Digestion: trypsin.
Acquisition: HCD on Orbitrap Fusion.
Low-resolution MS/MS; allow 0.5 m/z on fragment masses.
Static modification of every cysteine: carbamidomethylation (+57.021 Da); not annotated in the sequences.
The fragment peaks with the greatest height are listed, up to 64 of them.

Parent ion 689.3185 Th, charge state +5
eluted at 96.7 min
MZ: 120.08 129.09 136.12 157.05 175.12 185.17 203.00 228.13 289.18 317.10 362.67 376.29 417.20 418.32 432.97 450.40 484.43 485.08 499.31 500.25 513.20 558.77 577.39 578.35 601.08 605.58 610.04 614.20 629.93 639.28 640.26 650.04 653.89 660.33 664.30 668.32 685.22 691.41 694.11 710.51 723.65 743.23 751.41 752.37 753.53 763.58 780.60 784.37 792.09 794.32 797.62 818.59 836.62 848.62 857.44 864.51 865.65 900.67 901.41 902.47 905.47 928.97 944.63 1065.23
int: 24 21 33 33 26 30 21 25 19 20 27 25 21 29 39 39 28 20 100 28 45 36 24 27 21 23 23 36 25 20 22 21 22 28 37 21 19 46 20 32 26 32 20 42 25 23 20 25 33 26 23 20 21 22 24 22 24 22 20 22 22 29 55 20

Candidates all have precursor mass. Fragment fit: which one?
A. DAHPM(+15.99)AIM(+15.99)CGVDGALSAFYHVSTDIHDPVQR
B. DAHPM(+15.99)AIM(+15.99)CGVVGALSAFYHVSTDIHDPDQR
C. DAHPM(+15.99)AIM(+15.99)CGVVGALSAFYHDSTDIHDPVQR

The peptide is DAHPM(+15.99)AIM(+15.99)CGVVGALSAFYHDSTDIHDPVQR (C). Count the b and y ions that match: 18 for A, 21 for B and 25 for C.

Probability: 99%
What each peak is:
ion	m/z
y1	175.12
y4	499.31
y5	614.20
y6	751.41
y7	864.51
y7++	432.97
y13++	792.09
y14++	865.65
y15++	901.41
y15+++	601.08
y16++	944.63
y18+++	691.41
y19++	1065.23
b6	639.28
b7	752.37
b8++	450.40
b10++	558.77
b17++	857.44
y1-H2O	157.05
y19+++ or y12++	710.51
immonium F	120.08
immonium Y	136.12
y4 13C	500.25
b7 13C	753.53